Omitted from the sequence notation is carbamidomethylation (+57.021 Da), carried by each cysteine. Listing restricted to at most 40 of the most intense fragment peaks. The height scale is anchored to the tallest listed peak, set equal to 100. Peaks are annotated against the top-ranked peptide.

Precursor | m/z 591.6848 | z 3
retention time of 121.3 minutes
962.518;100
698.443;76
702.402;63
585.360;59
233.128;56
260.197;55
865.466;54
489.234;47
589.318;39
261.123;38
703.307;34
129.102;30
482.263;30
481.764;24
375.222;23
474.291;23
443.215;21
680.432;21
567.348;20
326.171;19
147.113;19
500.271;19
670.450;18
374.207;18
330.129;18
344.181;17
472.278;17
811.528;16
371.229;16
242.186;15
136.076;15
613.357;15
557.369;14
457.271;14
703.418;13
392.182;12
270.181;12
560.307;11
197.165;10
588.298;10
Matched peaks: y1-H2O = 129.102; imm(Y) = 136.076; y1 = 147.113; internal-PY-CO = 233.128; b2 = 242.186; y2 = 260.197; internal-PY = 261.123; internal-ETL-H2O = 326.171; internal-DVD = 330.129; internal-ETL = 344.181; b3 = 371.229; internal-LPY = 374.207; y3 = 375.222; internal-YLD = 392.182; internal-LDVD = 443.215; b4 = 472.278; y4 = 474.291; y8++ = 481.764; internal-PYLD = 489.234; a5 = 557.369; b5-H2O = 567.348; b5 = 585.360; internal-PYLDV = 588.298; y5 = 589.318; a6 = 670.450; b6-H2O = 680.432; b6 = 698.443; y6 = 702.402; b7 = 811.528; y7 = 865.466; y8 = 962.518
Suggested sequence: IKETLILPYLDVDLK [confident, 99%]
Modified residues: none
Calculated monoisotopic mass: 1772.0335 Da
Error: -0.5 ppm
Bonds covered: 13 of 14
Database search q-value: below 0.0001
Source protein: Isocitrate dehydrogenase [NADP] (MEDL_67662, A0A8S3VHW6)
Location: 64-78
Taxon: Mytilus edulis
Measured neutral mass: 1772.033 Da

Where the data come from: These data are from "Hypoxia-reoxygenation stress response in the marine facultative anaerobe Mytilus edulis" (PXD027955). Taxonomy: Mytilus edulis. Conditions of this sample: material: digestive gland mitochondria; extract: phosphoprotein enrichment; treatment: normoxic control. The peptides result from digestion with trypsin. The instrument used was Q Exactive.